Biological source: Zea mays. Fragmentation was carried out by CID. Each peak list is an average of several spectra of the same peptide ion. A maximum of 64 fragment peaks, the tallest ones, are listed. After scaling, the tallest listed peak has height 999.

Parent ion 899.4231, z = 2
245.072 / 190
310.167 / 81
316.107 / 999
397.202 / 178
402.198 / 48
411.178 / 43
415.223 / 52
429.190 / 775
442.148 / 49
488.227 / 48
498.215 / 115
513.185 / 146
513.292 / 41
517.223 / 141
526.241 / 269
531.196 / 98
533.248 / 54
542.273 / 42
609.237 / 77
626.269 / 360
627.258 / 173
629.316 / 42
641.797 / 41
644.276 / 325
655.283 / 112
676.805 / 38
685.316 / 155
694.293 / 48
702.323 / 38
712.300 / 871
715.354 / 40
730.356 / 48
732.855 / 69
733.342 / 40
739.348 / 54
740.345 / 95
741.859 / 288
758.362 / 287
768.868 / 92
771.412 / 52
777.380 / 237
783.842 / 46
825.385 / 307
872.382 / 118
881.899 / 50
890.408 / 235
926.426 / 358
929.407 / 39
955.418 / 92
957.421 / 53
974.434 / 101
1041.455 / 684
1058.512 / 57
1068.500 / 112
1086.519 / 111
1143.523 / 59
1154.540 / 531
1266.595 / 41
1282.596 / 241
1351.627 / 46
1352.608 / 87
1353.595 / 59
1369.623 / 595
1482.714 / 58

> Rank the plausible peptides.
DEAISQLDTLGEESYK
Reliability: very strong, 99%

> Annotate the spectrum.
316.107,b3
712.300,y6
429.190,b4
1041.455,y9
1369.623,y12
1154.540,y10
626.269,b6-H2O
926.426,y8
644.276,b6
825.385,y7
741.859,y13++
526.241,y4
1282.596,y11
777.380,y14++
890.408,precursor-H2O++
245.072,b2
397.202,y3
627.258,b6-NH3
685.316,y12++
872.382,b8
498.215,b5-H2O
655.283,y5
1068.500,b10-H2O
1086.519,b10
955.418,b9-H2O
768.868,y14-NH3++
1352.608,y12-NH3
310.167,y2
732.855,y13-H2O++
1353.595,y12-NH3 13C
1143.523,b11
1482.714,y13
1058.512,a10
739.348,b7-H2O
694.293,y6-H2O
1351.627,y12-H2O
411.178,b4-H2O
641.797,y11++
733.342,y13-NH3++
676.805,y12-NH3++

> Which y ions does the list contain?
y2, y3, y4, y5, y6, y7, y8, y9, y10, y11, y12, y13 and y14.

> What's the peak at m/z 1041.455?
Peak at m/z 1041.455, assigned y9: the last 9 residues (DTLGEESYK), charge 1+.

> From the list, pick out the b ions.
b2, b3, b4, b6, b8, b10 and b11.